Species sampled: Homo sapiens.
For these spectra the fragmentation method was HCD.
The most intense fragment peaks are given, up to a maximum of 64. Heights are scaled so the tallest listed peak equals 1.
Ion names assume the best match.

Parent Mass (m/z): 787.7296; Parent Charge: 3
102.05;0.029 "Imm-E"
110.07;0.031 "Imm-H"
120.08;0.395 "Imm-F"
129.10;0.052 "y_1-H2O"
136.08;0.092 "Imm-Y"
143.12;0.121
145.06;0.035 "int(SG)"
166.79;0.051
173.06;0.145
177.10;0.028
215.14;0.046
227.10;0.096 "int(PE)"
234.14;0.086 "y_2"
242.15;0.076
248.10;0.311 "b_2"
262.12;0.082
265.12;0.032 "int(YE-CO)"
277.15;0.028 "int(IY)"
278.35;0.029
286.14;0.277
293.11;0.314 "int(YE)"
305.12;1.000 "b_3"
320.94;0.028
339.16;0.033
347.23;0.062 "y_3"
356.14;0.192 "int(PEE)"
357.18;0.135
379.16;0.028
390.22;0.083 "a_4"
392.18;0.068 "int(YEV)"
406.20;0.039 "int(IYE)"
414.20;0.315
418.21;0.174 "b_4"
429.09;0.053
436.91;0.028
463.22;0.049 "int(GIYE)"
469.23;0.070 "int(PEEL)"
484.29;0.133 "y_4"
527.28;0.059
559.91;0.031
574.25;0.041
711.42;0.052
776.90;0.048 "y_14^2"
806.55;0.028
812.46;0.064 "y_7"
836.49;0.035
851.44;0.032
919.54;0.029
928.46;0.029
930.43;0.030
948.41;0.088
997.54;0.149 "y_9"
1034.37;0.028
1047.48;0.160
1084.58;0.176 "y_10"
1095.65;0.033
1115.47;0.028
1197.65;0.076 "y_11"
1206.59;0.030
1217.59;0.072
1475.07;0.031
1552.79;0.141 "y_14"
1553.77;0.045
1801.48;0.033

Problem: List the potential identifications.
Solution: [Carbamyl]-GFGIYEVPEELSGQTNIHLSK [very strong]